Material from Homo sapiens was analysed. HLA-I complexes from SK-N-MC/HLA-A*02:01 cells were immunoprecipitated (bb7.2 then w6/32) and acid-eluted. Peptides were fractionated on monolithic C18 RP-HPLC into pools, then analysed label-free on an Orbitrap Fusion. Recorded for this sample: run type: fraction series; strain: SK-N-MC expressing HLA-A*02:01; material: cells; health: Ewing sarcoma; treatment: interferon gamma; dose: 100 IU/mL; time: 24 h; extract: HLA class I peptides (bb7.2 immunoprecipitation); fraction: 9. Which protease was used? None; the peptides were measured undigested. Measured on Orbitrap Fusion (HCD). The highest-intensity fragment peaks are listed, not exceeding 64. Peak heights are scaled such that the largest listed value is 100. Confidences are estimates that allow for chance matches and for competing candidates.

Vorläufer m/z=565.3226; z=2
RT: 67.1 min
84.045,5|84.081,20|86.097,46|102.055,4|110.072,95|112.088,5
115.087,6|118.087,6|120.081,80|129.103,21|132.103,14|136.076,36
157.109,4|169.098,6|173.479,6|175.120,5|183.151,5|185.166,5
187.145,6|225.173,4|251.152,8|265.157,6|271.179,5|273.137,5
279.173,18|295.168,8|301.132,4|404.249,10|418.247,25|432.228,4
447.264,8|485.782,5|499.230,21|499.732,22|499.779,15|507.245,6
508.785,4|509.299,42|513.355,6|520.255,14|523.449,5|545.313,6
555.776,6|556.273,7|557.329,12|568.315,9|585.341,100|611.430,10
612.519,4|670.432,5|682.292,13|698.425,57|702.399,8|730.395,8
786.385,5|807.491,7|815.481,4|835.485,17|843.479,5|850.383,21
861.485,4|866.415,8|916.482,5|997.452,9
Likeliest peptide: RLTVDLHYL
Reliability: 99%
PTMs: none
Theoretical neutral mass: 1128.6291 Da
Bonds covered: 4 of 8
Protein: HAUS augmin-like complex subunit 6 (HAUS6, Q7Z4H7)
Order taken from the database: R1-D5
Matched peaks: 132.103 (y1), 295.168 (y2), 432.228 (y3), 545.313 (y4), 585.341 (b5), 698.425 (b6), 835.485 (b7), 418.247 (b7 2+), 499.779 (b8 2+), 568.315 (b5-NH3), 670.432 (a6), 807.491 (a7), 251.152 (int(LH)), 273.137 (int(HY-CO)), 301.132 (int(HY)), 86.097 (immonium L/I), 110.072 (immonium H), 112.088 (immonium R-NH3), 136.076 (immonium Y)